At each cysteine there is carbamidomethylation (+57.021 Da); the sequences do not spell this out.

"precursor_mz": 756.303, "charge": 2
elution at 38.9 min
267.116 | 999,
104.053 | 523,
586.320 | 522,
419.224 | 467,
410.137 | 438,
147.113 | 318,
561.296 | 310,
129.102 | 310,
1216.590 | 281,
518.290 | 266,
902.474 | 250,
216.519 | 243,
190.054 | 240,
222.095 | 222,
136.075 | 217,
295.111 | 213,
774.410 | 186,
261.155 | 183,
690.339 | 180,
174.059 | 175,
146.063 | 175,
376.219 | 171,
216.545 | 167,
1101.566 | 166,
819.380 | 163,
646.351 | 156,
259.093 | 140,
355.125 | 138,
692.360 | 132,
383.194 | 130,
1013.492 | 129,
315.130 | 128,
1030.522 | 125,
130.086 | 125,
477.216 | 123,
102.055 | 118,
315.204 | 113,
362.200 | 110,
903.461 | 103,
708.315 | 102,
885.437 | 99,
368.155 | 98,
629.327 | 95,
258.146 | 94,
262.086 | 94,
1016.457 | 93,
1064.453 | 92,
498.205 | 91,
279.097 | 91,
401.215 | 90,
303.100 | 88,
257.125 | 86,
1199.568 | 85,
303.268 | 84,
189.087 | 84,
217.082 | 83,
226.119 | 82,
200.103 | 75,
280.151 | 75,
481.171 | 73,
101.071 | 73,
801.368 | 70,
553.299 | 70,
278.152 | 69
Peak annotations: 147.11 -> y1 | 376.22 -> y3 | 561.30 -> y5 | 690.34 -> y6 | 819.38 -> y7 | 174.06 -> b1 | 303.10 -> b2 | 129.10 -> y1-H2O | 130.09 -> y1-NH3 | 258.15 -> y2-NH3 | 801.37 -> y7-H2O | 1016.46 -> y9-CH4SO | 146.06 -> a1 | 315.13 -> internal EGQ | 101.07 -> imm Q | 102.06 -> imm E | 104.05 -> imm M
Assignment: (ac)-MEENM(ox)EEGQTQK
ID confidence: 95%
Calculated mass: 1510.5916 Da | Species: Homo sapiens | Measured neutral mass: 1510.591 Da | Residues the ladder does not order: E3-M5, G8-Q9, T10-Q11
Looks chimeric with: MYDAQQQQVGTNK (2+), giving 261.16 -> y2 | 295.11 -> b2 | 362.20 -> y3 | 410.14 -> b3 | 419.22 -> y4 | 481.17 -> b4 | 518.29 -> y5 | 646.35 -> y6 | 774.41 -> y7 | 1030.52 -> y9 | 1101.57 -> y10 | 1216.59 -> y11

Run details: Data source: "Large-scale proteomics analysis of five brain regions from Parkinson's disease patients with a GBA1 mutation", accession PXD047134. The sample analysed here came from Homo sapiens. Sample conditions: material: brain tissue; clinical group: control. The proteins were cleaved with trypsin. Recorded with HCD fragmentation (instrument: Q Exactive HF).